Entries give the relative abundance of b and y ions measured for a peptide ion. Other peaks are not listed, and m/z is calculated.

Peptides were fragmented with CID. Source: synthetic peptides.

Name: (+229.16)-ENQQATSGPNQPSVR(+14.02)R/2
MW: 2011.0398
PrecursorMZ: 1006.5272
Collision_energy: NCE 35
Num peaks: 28
359.213 8 b1
473.256 6 b2
512.786 2 y9^2+
556.302 2 y10^2+
601.314 9 b3
606.826 2 y11^2+
628.389 7 y5
706.374 1 y13^2+
729.373 18 b4
756.448 4 y6
770.403 7 y14^2+
800.410 24 b5
827.424 100 y15^2+
870.490 2 y7
901.458 16 b6
919.471 21 b15^2+
967.543 19 y8
988.490 46 b7
1024.565 3 y9
1045.511 10 b8
1111.597 7 y10
1212.644 4 y11
1256.607 9 b10
1283.682 1 y12
1384.665 19 b11
1568.750 1 b13
1667.819 2 b14
1837.935 20 b15

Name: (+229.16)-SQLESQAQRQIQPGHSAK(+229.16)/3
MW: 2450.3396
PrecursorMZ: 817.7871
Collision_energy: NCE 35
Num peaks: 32
376.276 27 y1
413.243 13 y6^2+
445.261 13 b2
447.313 13 y2
534.345 33 y3
558.345 13 b3
629.341 20 b9^2+
671.404 27 y4
675.894 7 y10^2+
687.387 47 b4
693.370 27 b10^2+
728.425 13 y5
739.923 20 y11^2+
749.912 53 b11^2+
774.419 80 b5
775.442 100 y12^2+
825.478 73 y6
839.471 7 y13^2+
882.987 33 y14^2+
890.979 7 b14^2+
902.478 13 b6
947.508 20 y15^2+
953.537 13 y7
959.508 33 b15^2+
973.515 13 b7
1003.024 13 b16^2+
1004.050 20 y16^2+
1038.543 20 b17^2+
1068.080 13 y17^2+
1101.574 20 b8
1498.818 13 b11
1626.876 20 b12

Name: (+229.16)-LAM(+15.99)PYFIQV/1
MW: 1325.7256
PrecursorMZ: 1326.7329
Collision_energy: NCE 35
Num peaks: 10
414.291 8 b2
561.327 26 b3
658.380 1 b4
766.413 20 y6
821.443 17 b5
913.449 4 y7
968.511 55 b6
984.486 3 y8
1081.595 100 b7
1209.654 65 b8

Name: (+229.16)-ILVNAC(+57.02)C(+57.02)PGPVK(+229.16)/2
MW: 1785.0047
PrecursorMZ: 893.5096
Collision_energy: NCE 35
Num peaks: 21
343.254 40 b1
376.276 47 y1
456.338 53 b2
475.344 2 y2
555.407 48 b3
572.397 26 y3
629.418 22 y4
669.450 37 b4
726.471 100 y5
740.487 32 b5
886.502 38 y6
900.517 8 b6
1046.532 22 y7
1060.548 37 b7
1117.570 16 y8
1214.622 8 b9
1231.612 27 y9
1311.675 1 b10
1330.681 14 y10
1410.744 10 b11
1443.765 11 y11

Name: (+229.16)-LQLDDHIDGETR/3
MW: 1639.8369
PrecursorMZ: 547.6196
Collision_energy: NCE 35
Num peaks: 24
175.119 4 y1
276.167 27 y2
289.132 1 y5^2+
343.254 2 b1
345.674 1 y6^2+
414.204 13 y7^2+
462.231 38 y4
471.313 26 b2
476.258 44 b6^2+
529.231 17 y9^2+
532.801 100 b7^2+
577.258 36 y5
584.397 5 b3
585.773 2 y10^2+
590.314 20 b8^2+
618.825 6 b9^2+
649.802 1 y11^2+
683.346 42 b10^2+
690.342 21 y6
699.424 34 b4
733.870 2 b11^2+
814.451 20 b5
827.401 1 y7
951.510 4 b6

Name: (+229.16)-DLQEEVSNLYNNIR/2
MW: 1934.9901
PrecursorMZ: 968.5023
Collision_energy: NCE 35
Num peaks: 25
288.203 1 y2
345.197 51 b1
402.246 5 y3
458.281 29 b2
516.289 13 y4
586.340 48 b3
679.352 34 y5
715.382 61 b4
792.436 21 y6
844.425 100 b5
906.479 24 y7
943.493 72 b6
993.511 76 y8
1030.525 19 b7
1092.580 67 y9
1144.568 34 b8
1221.622 62 y10
1257.652 40 b9
1350.665 51 y11
1420.716 22 b10
1478.723 33 y12
1534.759 13 b11
1591.807 52 y13
1648.802 10 b12
1761.886 22 b13

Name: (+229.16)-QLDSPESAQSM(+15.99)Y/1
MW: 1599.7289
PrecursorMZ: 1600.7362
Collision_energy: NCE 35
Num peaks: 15
471.313 6 b2
586.340 100 b3
673.372 36 b4
702.276 2 y6
770.425 4 b5
899.467 51 b6
928.372 16 y8
986.499 29 b7
1015.404 24 y9
1057.536 57 b8
1130.431 1 y10
1185.595 87 b9
1243.515 6 y11
1272.627 45 b10
1419.662 34 b11

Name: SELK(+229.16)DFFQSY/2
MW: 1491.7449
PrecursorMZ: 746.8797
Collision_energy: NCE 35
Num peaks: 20
269.113 3 y2
330.166 1 b3
397.172 6 y3
401.729 2 b5^2+
475.263 3 b6^2+
544.240 5 y4
548.797 10 b7^2+
582.300 3 y7^2+
612.827 44 b8^2+
638.842 21 y8^2+
656.343 100 b9^2+
687.424 20 b4
691.309 4 y5
703.364 6 y9^2+
802.451 8 b5
806.336 5 y6
949.519 22 b6
1096.588 31 b7
1163.593 4 y7
1224.646 9 b8

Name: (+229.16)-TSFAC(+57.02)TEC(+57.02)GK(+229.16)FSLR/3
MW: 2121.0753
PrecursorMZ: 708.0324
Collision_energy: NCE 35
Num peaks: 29
288.203 7 y2
331.218 14 b1
375.235 7 y3
418.250 7 b2
440.284 7 y5^2+
468.795 12 y6^2+
522.303 14 y4
548.810 98 y7^2+
565.318 26 b3
613.332 12 y8^2+
636.355 24 b4
663.856 10 y9^2+
743.871 19 y10^2+
779.389 29 y11^2+
796.386 17 b5
800.897 19 b10^2+
852.924 33 y12^2+
874.431 31 b11^2+
879.561 5 y5
896.440 100 y13^2+
897.434 29 b6
917.947 50 b12^2+
936.583 10 y6
974.489 60 b13^2+
1026.476 31 b7
1096.614 10 y7
1186.507 5 b8
1225.656 2 y8
1791.872 2 y13